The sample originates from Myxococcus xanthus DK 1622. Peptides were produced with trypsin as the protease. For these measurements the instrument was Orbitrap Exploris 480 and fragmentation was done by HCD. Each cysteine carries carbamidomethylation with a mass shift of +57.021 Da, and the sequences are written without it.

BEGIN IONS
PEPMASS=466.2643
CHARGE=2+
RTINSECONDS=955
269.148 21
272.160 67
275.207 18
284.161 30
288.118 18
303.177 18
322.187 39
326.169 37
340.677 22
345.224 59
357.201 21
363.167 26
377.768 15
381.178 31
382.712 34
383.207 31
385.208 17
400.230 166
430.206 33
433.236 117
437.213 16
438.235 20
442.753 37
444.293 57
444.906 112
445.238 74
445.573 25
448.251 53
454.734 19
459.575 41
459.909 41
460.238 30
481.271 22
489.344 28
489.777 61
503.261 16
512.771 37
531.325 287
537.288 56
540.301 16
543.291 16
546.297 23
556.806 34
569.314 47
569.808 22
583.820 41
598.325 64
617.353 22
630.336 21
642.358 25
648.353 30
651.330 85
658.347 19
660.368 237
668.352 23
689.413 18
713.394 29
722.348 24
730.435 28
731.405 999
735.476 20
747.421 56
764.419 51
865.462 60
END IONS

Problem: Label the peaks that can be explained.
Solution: 345.224 [y3+], 444.293 [y4+], 531.325 [y5+], 660.368 [y6+], 731.405 [y7+], 272.160 [b3+], 642.358 [y6-H2O+], 713.394 [y7-H2O+], 357.201 [y7-H2O++], 288.118 [int(AES)]

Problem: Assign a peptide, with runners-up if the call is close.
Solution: {"SIAESVVAR": "99%"}
Further peaks fit a co-eluting peptide: EVSTLTLNHPGAR/3 at m/z 465.58, with 303.177 [y3+], 400.230 [y4+], 537.288 [y5+], 651.330 [y6+], 764.419 [y7+], 865.462 [y8+]